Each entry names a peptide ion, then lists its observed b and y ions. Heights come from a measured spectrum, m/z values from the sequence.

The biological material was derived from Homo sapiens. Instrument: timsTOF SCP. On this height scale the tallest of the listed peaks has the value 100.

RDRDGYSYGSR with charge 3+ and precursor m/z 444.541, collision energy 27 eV
319.172 <63> "y3"
425.694 <100> "b7(2+)"
482.236 <31> "y4"
530.744 <41> "y9(2+)"
535.736 <79> "b9(2+)"
569.268 <73> "y5"
579.252 <80> "b10(2+)"
588.257 <55> "y10(2+)"
600.285 <25> "b5"
789.353 <42> "y7"
904.380 <35> "y8"

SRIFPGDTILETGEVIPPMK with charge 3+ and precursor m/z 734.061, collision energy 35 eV
278.153 <23> "y2"
375.206 <17> "y3"
437.725 <30> "b8(2+)"
472.259 <100> "y4"
494.267 <33> "b9(2+)"
504.293 <15> "b4"
550.809 <28> "b10(2+)"
585.343 <27> "y5"
607.328 <11> "y11(2+)"
615.330 <19> "b11(2+)"
658.367 <21> "b6"
665.854 <26> "b12(2+)"
684.411 <18> "y6"
758.886 <36> "b14(2+)"
773.394 <22> "b7"
813.454 <35> "y7"
870.475 <24> "y8"
874.442 <6> "b8"
971.523 <15> "y9"
987.526 <29> "b9"
1100.566 <15> "y10"
1100.610 <6> "b10"
1213.650 <14> "y11"

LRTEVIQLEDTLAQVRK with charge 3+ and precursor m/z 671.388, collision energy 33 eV
300.179 <61> "b5(2+)"
402.282 <61> "y3"
420.751 <100> "b7(2+)"
530.341 <63> "y4"
840.494 <21> "b7"
930.537 <43> "y8"
1082.620 <40> "b9"
1197.647 <19> "b10"

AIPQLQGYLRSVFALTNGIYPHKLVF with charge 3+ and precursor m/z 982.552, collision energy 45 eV
506.334 <37> "y4"
508.800 <80> "y8(2+)"
523.324 <59> "b5"
594.332 <100> "y10(2+)"
651.382 <54> "b6"
740.445 <63> "y6"
829.475 <61> "b15(2+)"
859.985 <36> "y15(2+)"
903.501 <60> "y16(2+)"
937.020 <51> "b17(2+)"
1073.614 <15> "y9"
1268.707 <49> "y22(2+)"
1401.789 <33> "y12"

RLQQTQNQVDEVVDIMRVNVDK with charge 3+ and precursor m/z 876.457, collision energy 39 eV
398.251 <87> "b3"
435.233 <100> "b7(2+)"
487.776 <64> "y8(2+)"
499.262 <5> "b8(2+)"
545.290 <52> "y9(2+)"
548.797 <39> "b9(2+)"
594.824 <82> "y10(2+)"
606.310 <82> "b10(2+)"
670.831 <41> "b11(2+)"
708.879 <17> "y12(2+)"
720.365 <60> "b12(2+)"
730.421 <39> "y6"
755.416 <73> "b6"
769.900 <53> "b13(2+)"
827.413 <61> "b14(2+)"
861.461 <28> "y7"
936.978 <20> "y16(2+)"
974.545 <22> "y8"
1027.526 <46> "b17(2+)"
1089.572 <52> "y9"
1188.641 <51> "y10"
1211.613 <31> "b10"
1241.129 <37> "b21(2+)"
1287.709 <51> "y11"
1340.655 <34> "b11"

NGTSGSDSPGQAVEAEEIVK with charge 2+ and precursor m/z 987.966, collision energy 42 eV
359.265 <68> "y3"
504.205 <60> "b6"
619.232 <68> "b7"
706.264 <49> "b8"
987.536 <100> "y9"
1059.434 <43> "b12"

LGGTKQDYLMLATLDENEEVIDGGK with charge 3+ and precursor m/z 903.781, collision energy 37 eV
376.183 <67> "y4"
457.277 <46> "b5"
489.267 <40> "y5"
554.279 <30> "b10(2+)"
585.336 <33> "b6"
588.335 <59> "y6"
610.821 <48> "b11(2+)"
646.339 <40> "b12(2+)"
659.312 <46> "y12(2+)"
696.863 <100> "b13(2+)"
700.362 <38> "b7"
717.378 <54> "y7"
745.354 <58> "y14(2+)"
753.405 <60> "b14(2+)"
801.896 <67> "y15(2+)"
846.420 <64> "y8"
875.440 <49> "b16(2+)"
960.463 <33> "y9"
976.510 <28> "b9"
1089.506 <30> "y10"
1107.550 <21> "b10"
1204.533 <43> "y11"
1317.617 <32> "y12"
1392.719 <22> "b13"

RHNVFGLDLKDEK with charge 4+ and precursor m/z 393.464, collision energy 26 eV
254.143 <47> "b4(2+)"
276.155 <39> "y2"
294.167 <55> "b2"
356.188 <88> "b6(2+)"
391.182 <87> "y3"
408.210 <100> "b3"
412.730 <55> "b7(2+)"
430.740 <77> "y7(2+)"
459.251 <100> "y8(2+)"
507.279 <44> "b4"
519.277 <87> "y4"
632.361 <52> "y5"
639.340 <35> "y11(2+)"
654.347 <39> "b5"
711.369 <49> "b6"
747.388 <62> "y6"
917.494 <52> "y8"
939.480 <53> "b8"